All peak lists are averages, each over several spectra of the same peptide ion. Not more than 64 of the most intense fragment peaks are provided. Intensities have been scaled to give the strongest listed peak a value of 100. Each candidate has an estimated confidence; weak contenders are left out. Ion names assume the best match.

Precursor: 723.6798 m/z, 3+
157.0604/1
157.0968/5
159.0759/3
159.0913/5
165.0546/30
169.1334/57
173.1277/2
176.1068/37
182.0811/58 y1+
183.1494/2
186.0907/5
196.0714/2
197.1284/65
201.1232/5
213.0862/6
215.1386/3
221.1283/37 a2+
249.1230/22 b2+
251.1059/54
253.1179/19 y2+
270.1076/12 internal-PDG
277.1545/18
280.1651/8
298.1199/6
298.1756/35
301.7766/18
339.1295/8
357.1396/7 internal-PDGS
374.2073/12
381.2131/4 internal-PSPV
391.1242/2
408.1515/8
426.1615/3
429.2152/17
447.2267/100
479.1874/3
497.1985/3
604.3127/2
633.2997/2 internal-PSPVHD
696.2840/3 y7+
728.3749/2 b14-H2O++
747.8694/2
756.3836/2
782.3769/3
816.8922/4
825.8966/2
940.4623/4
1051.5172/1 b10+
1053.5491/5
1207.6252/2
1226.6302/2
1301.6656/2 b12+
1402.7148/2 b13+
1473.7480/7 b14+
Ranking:
  FTPSPVHDGLHLTAPDGSSAY (prob. 0.90)
Elemental formula: C97H141N25O32 | Intensity explained: 24% | Bond coverage: 7 of 20 | Species: Escherichia coli | Residues the ladder does not order: F1-T2, P3-L10, H11-L12, P15-S19

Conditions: The specimen is from Escherichia coli. The peptide ions were fragmented by HCD.